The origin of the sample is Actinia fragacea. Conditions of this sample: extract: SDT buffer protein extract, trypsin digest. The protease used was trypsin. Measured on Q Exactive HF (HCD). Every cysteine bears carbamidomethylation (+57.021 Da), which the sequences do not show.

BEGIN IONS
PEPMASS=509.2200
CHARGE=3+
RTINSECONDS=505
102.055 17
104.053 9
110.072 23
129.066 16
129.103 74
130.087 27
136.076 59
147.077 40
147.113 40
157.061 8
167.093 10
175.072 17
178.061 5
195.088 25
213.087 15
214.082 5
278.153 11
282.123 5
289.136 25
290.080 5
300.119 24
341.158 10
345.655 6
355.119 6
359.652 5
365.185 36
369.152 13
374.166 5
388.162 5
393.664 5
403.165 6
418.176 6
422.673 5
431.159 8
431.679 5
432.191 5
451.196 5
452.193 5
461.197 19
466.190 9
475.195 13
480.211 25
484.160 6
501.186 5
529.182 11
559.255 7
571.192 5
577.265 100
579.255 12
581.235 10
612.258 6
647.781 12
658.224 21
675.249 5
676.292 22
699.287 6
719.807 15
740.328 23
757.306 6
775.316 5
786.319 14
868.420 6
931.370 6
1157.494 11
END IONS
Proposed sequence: SSGHCEKYPDSMK
Confidence: very strong, 99%
Elemental formula: C62H96N18O23S2
Error: +2.9 ppm
Bond coverage: 12 of 12
Protein match: 50 kDa hatching enzyme-like (LOC116289245, A0A6P8H6G9)
Protein positions: 280-292
Neutral mass: 1524.638 Da
Order not shown by the fragments: none
Ion assignments:
147.113,y1
278.153,y2
365.185,y3
480.211,y4
577.265,y5
289.136,y5++
740.328,y6
868.420,y7
1157.494,y9
579.255,y9++
647.781,y10++
432.191,y10+++
676.292,y11++
451.196,y11+++
719.807,y12++
175.072,b2
369.152,b4
529.182,b5
658.224,b6
786.319,b7
393.664,b7++
475.195,b8++
581.235,b10++
129.103,y1-H2O
130.087,y1-NH3
559.255,y5-H2O
157.061,b2-H2O
214.082,b3-H2O
931.370,b8-H2O
466.190,b8-H2O++
147.077,a2
341.158,a4
501.186,a5
167.093,internal GH-CO
195.088,internal GH
213.087,internal PD
290.080,internal CE
300.119,internal PDS
355.119,internal GHC
418.176,internal CEK
431.159,internal PDSM
484.160,internal GHCE
102.055,E immonium
104.053,M immonium
110.072,H immonium
136.076,Y immonium